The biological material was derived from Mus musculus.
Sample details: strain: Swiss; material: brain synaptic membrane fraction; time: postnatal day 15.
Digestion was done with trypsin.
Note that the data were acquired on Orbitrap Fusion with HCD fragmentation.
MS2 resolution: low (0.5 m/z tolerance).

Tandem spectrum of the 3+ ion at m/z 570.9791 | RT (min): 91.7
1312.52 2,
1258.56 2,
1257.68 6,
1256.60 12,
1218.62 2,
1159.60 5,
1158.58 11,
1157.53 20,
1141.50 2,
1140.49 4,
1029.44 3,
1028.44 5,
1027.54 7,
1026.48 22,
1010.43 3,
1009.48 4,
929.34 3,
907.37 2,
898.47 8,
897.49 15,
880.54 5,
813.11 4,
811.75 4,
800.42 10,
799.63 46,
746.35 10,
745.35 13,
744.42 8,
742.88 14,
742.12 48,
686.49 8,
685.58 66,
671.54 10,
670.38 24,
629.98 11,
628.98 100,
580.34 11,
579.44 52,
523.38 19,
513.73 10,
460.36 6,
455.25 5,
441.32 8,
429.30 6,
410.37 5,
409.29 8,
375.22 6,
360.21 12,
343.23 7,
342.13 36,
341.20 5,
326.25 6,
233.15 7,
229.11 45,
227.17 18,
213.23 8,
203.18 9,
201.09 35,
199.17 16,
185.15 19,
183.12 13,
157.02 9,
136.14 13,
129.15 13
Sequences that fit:
  LDLLVMENLFYGRK: near certain
Mods: none | Mass error: -1.2 ppm | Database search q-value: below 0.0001 | Protein match: 1-phosphatidylinositol 3-phosphate 5-kinase (Pikfyve, Q9Z1T6) | Taxon: Mus musculus | Neutral mass: 1709.915 Da
Labelled peaks: 628.98 y(10)++, 685.58 y(11)++, 579.44 y(9)++, 742.12 y(12)++, 799.63 y(13)++, 229.11 b(2), 342.13 b(3), 201.09 a(2), 670.38 y(5), 1026.48 y(8), 1157.53 y(9), 523.38 y(4), 897.49 y(7), 136.14 imm Y, 129.15 y(1)-H2O, 360.21 y(3), 1256.60 y(10), 1158.58 y(9) M+1, 513.73 y(8)++, 671.54 y(5) M+1, 898.47 y(7) M+1, 1027.54 y(8) M+1, 1257.68 y(10) M+1, 455.25 b(4), 880.54 y(7)-NH3, 1009.48 y(8)-NH3, 1140.49 y(9)-NH3, 1010.43 y(8)-NH3 M+1, 1141.50 y(9)-NH3 M+1